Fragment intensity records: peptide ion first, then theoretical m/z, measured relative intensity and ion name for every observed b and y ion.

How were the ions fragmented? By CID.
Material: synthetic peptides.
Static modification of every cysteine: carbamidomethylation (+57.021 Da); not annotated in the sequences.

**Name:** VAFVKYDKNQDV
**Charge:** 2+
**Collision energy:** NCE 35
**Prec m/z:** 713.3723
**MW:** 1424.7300
> 654.833	1.00 "b11++"
> 663.838	0.52 "y11++"
> 881.400	0.52 "y7"
> 628.320	0.37 "y10++"
> 1009.495	0.32 "y8"
> 597.319	0.20 "b10++"
> 318.181	0.17 "b3"
> 823.435	0.16 "b7"
> 417.250	0.15 "b4"
> 554.785	0.13 "y9++"
> 603.310	0.13 "y5"
> 533.290	0.10 "b9++"
> 951.530	0.09 "b8"
> 1108.563	0.09 "y9"
> 505.251	0.08 "y8++"
> 475.215	0.06 "y4"
> 545.345	0.05 "b5"
> 412.221	0.03 "b7++"
> 1065.573	0.03 "b9"
> 1255.632	0.03 "y10"
> 361.172	0.02 "y3"
> 441.204	0.02 "y7++"
> 1193.631	0.02 "b10"
> 354.708	0.01 "b6++"
> 1326.669	0.01 "y11"

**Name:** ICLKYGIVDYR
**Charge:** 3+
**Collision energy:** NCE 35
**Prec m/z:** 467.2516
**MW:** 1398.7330
> 643.832	1.00 "y10++"
> 338.182	0.71 "y2"
> 563.816	0.64 "y9++"
> 531.786	0.34 "b9++"
> 552.278	0.27 "y4"
> 274.122	0.23 "b2"
> 453.209	0.22 "y3"
> 339.686	0.11 "b5++"
> 848.470	0.11 "b7"
> 276.642	0.09 "y4++"
> 507.274	0.08 "y8++"
> 885.446	0.08 "y7"
> 424.739	0.06 "b7++"
> 387.206	0.05 "b3"
> 735.386	0.05 "b6"
> 474.273	0.03 "b8++"
> 722.383	0.03 "y6"
> 368.197	0.02 "b6++"
> 443.227	0.02 "y7++"
> 333.184	0.01 "y5++"
> 665.362	0.01 "y5"
> 678.364	0.01 "b5"

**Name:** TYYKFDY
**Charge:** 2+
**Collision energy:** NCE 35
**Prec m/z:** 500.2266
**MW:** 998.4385
> 735.335	1.00 "y5"
> 265.118	0.30 "b2"
> 818.372	0.08 "b6"
> 572.271	0.05 "y4"
> 182.081	0.03 "y1"
> 428.182	0.03 "b3"
> 409.690	0.02 "b6++"
> 444.177	0.02 "y3"
> 449.703	0.02 "y6++"
> 898.398	0.02 "y6"

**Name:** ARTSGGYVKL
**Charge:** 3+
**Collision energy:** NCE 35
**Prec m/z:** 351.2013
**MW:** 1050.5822
> 359.265	1.00 "y3"
> 261.668	0.46 "y4++"
> 290.179	0.41 "y5++"
> 530.268	0.35 "b6"
> 522.329	0.33 "y4"
> 473.247	0.32 "b5"
> 265.638	0.26 "b6++"
> 318.689	0.20 "y6++"
> 460.751	0.20 "b9++"
> 228.146	0.19 "b2"
> 260.197	0.15 "y2"
> 416.225	0.14 "b4"
> 579.350	0.09 "y5"
> 132.102	0.07 "y1"
> 180.136	0.07 "y3++"
> 237.127	0.06 "b5++"
> 396.704	0.06 "b8++"
> 693.331	0.06 "b7"
> 636.372	0.05 "y6"
> 412.729	0.03 "y8++"
> 792.400	0.03 "b8"
> 208.616	0.02 "b4++"
> 490.780	0.02 "y9++"

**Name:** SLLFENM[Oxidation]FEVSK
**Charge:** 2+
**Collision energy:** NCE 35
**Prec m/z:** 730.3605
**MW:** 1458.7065
> 1146.514	1.00 "y9"
> 630.302	0.81 "y10++"
> 870.403	0.76 "y7"
> 999.445	0.74 "y8"
> 686.844	0.36 "y11++"
> 998.465	0.31 "b8"
> 1127.508	0.31 "b9"
> 314.207	0.29 "b3"
> 609.324	0.24 "y5"
> 333.213	0.21 "y3"
> 1226.576	0.19 "b10"
> 462.256	0.17 "y4"
> 1259.598	0.17 "y10"
> 573.760	0.14 "y9++"
> 1313.608	0.10 "b11"
> 461.276	0.07 "b4"
> 756.360	0.07 "y6"
> 234.145	0.05 "y2"
> 851.397	0.05 "b7"
> 590.318	0.02 "b5"

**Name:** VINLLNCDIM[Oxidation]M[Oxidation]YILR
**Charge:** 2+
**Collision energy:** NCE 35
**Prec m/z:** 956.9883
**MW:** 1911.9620
> 1360.606	1.00 "y10"
> 1246.563	0.48 "y9"
> 858.421	0.35 "y6"
> 850.912	0.31 "y13++"
> 1086.532	0.31 "y8"
> 1473.690	0.28 "y11"
> 440.287	0.19 "b4"
> 1625.774	0.19 "b13"
> 1738.858	0.14 "b14"
> 711.386	0.13 "y5"
> 793.891	0.13 "y12++"
> 553.371	0.12 "b5"
> 564.350	0.11 "y4"
> 401.287	0.10 "y3"
> 327.203	0.09 "b3"
> 971.505	0.09 "y7"
> 1055.555	0.09 "b9"
> 288.203	0.08 "y2"
> 667.414	0.08 "b6"
> 827.444	0.08 "b7"
> 907.454	0.08 "y14++"
> 1512.690	0.08 "b12"
> 737.349	0.07 "y11++"
> 1349.626	0.07 "b11"
> 942.471	0.06 "b8"
> 1202.591	0.06 "b10"
> 1586.774	0.05 "y12"
> 680.807	0.03 "y10++"
> 1700.817	0.01 "y13"

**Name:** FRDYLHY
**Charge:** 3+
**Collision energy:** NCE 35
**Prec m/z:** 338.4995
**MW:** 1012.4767
> 432.224	1.00 "y3"
> 433.711	0.81 "y6++"
> 416.709	0.34 "b6++"
> 419.204	0.34 "b3"
> 182.081	0.30 "y1"
> 319.140	0.30 "y2"
> 210.106	0.25 "b3++"
> 304.177	0.18 "b2"
> 216.616	0.15 "y3++"
> 291.637	0.10 "b4++"
> 595.287	0.10 "y4"
> 298.147	0.09 "y4++"
> 582.267	0.09 "b4"
> 355.661	0.07 "y5++"
> 152.592	0.06 "b2++"
> 695.351	0.06 "b5"
> 710.314	0.04 "y5"
> 348.179	0.01 "b5++"

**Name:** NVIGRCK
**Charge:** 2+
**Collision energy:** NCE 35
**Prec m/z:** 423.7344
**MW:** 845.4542
> 633.350	1.00 "y5"
> 520.266	0.45 "y4"
> 317.179	0.36 "y5++"
> 214.119	0.26 "b2"
> 366.713	0.16 "y6++"
> 327.203	0.12 "b3"
> 307.143	0.02 "y2"
> 384.224	0.02 "b4"
> 463.245	0.02 "y3"
> 540.325	0.02 "b5"
> 700.356	0.02 "b6"
> 147.113	0.01 "y1"

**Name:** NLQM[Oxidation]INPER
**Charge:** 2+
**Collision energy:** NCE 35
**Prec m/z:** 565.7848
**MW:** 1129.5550
> 401.214	1.00 "y3"
> 515.257	0.89 "y4"
> 452.221	0.83 "y7++"
> 775.377	0.69 "y6"
> 903.435	0.60 "y7"
> 730.355	0.49 "b6"
> 616.312	0.44 "b5"
> 628.341	0.32 "y5"
> 503.228	0.31 "b4"
> 356.193	0.19 "b3"
> 228.134	0.16 "b2"
> 508.763	0.15 "y8++"
> 956.451	0.13 "b8"
> 175.119	0.09 "y1"
> 304.162	0.05 "y2"
> 827.408	0.04 "b7"
> 258.132	0.03 "y4++"
> 314.674	0.03 "y5++"
> 388.192	0.02 "y6++"

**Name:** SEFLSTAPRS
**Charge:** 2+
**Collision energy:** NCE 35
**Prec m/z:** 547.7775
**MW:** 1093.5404
> 618.321	1.00 "y6"
> 359.204	0.91 "y3"
> 477.234	0.77 "b4"
> 430.241	0.75 "y4"
> 531.289	0.55 "y5"
> 364.150	0.54 "b3"
> 736.351	0.35 "b7"
> 878.473	0.32 "y8"
> 439.740	0.30 "y8++"
> 731.405	0.28 "y7"
> 217.082	0.20 "b2"
> 665.314	0.19 "b6"
> 495.256	0.18 "b9++"
> 564.266	0.17 "b5"
> 504.261	0.06 "y9++"
> 262.151	0.03 "y2"
> 833.404	0.01 "b8"